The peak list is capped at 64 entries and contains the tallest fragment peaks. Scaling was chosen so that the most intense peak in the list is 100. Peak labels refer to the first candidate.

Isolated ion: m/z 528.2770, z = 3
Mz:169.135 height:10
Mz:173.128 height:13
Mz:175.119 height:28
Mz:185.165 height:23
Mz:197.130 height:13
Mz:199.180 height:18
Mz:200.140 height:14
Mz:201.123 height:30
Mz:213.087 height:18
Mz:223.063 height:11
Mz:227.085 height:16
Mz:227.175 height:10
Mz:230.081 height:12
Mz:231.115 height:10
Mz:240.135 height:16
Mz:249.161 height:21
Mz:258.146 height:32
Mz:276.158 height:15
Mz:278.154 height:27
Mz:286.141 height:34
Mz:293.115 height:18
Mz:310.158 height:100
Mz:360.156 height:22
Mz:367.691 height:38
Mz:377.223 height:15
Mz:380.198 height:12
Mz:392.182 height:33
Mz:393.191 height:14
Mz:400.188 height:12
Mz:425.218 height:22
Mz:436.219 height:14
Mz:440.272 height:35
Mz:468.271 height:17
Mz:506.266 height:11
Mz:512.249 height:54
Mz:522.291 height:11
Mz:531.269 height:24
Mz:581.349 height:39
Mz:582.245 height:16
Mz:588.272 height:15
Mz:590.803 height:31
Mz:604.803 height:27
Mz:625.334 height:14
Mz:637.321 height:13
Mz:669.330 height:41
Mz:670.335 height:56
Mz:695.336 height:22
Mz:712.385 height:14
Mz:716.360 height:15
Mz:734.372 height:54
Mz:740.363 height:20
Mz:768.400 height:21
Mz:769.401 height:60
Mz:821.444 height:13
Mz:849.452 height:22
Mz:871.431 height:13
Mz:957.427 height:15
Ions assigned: [(258.146, "y2-H2O+"), (276.158, "y2+"), (310.158, "y5-H2O++"), (360.156, "internal PDF"), (367.691, "y6++"), (436.219, "y7++"), (440.272, "a2+"), (468.271, "b2+"), (522.291, "y4+"), (531.269, "b7++"), (581.349, "b3+"), (604.803, "b8++"), (637.321, "y5+"), (712.385, "b4+"), (716.360, "y6-H2O+"), (734.372, "y6+"), (849.452, "b5+"), (871.431, "y7+")]
Call: K(+226.08)IIMHPDFVEK (confidence 0.90)
Precursor mass error: +2.8 ppm | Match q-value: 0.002 | Measured neutral mass: 1581.809 Da | Order not shown by the fragments: K1-I2, E10-K11

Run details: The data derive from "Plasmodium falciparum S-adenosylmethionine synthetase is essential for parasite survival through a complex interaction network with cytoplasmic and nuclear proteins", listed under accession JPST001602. The sample: organism: Plasmodium falciparum; strain: NF54; extract: streptavidin pull-down of biotinylated proteins; method: nanoLC-MS/MS Orbitrap Exploris 480 DDA positive mode. Cleaved with trypsin. Acquired with HCD fragmentation.